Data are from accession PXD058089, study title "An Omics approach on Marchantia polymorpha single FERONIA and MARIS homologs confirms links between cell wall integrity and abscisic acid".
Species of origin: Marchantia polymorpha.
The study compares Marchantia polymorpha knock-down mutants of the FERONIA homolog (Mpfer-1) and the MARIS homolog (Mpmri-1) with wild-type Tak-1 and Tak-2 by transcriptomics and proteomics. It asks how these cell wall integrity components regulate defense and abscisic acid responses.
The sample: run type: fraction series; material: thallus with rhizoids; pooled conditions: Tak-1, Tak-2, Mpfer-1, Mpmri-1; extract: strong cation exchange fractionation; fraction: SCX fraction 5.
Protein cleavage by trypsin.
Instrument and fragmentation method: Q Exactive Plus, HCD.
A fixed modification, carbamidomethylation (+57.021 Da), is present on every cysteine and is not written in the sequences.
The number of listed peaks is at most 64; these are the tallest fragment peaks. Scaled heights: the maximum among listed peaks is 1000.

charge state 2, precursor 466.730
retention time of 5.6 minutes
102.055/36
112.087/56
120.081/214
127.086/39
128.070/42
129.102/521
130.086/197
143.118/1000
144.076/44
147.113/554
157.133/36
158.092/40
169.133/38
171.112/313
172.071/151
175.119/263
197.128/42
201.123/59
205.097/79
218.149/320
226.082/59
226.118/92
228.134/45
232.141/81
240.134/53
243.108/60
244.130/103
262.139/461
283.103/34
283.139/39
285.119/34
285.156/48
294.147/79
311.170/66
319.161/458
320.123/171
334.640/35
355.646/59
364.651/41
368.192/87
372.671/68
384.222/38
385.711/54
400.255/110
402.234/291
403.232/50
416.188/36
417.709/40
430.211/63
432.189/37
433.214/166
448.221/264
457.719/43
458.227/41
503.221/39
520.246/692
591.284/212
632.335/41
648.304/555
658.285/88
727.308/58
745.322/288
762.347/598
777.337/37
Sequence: GLNGASNSGR (confidence 0.99)
Molecular formula: C35H61N15O15
Intensity explained: 47%
Bond coverage: 7 of 9
Protein match: RING-type E3 ubiquitin transferase (MARPO_0012s0113, A0A2R6XJB6)
Position in protein: 503-512
Neutral mass: 931.445 Da
Residues whose order the peaks leave open: G1-L2, N7-S8
Assigned peaks:
112.087 → R-NH3 immonium
143.118 → a2
144.076 → int(NG-CO)
158.092 → y1-NH3
171.112 → b2
172.071 → int(NG)
175.119 → y1
228.134 → int(LN)
232.141 → y2
243.108 → int(NGA)
285.156 → b3
372.671 → y8-H2O²⁺
416.188 → y4-NH3
433.214 → y4
503.221 → y5-NH3
520.246 → y5
591.284 → y6
648.304 → y7
745.322 → y8-NH3
762.347 → y8